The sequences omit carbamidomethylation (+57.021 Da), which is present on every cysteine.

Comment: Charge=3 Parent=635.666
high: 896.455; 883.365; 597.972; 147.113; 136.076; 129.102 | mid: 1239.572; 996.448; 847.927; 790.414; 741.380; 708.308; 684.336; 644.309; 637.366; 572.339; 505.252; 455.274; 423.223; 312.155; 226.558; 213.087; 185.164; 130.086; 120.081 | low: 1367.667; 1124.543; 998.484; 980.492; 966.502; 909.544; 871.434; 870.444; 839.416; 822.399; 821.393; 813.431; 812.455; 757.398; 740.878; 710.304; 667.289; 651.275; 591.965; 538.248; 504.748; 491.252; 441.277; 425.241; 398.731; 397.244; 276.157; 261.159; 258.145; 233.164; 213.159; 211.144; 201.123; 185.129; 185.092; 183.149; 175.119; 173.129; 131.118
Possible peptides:
* IPDVLKDKISEEDFEK (likely)
* IPDVIKDKISEEDFEK (unlikely)
I/L variants: identical fragment masses.
Measured neutral mass: 1903.976 Da
Ion assignments for the leading candidate: 147.113: y1; 276.157: y2; 423.223: y3; 538.248: y4; 667.289: y5; 883.365: y7; 996.448: y8; 1124.543: y9; 1239.572: y10; 1367.667: y11; 684.336: y11^2; 740.878: y12^2; 790.414: y13^2; 847.927: y14^2; 896.455: y15^2; 597.972: y15^3; 211.144: b2; 425.241: b4; 909.544: b8; 455.274: b8^2; 129.102: y1-H2O; 130.086: y1-NH3; 258.145: y2-H2O; 839.416: y14-NH3^2; 871.434: b15-NH3^2; 183.149: a2; 397.244: a4; 173.129: int IS-CO; 185.092: int PD-CO; 185.164: int VL-CO; 201.123: int IS; 213.087: int PD; 213.159: int VL; 312.155: int PDV; 120.081: imm(F); 741.380: y12^2 13C

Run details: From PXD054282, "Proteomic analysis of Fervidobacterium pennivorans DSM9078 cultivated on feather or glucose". Material from Fervidobacterium pennivorans DSM 9078 was analysed. The sample: strain: DSM 9078; genome: CP003260. Digestion: trypsin. The mass spectrometer used for acquisition was Orbitrap Exploris 480.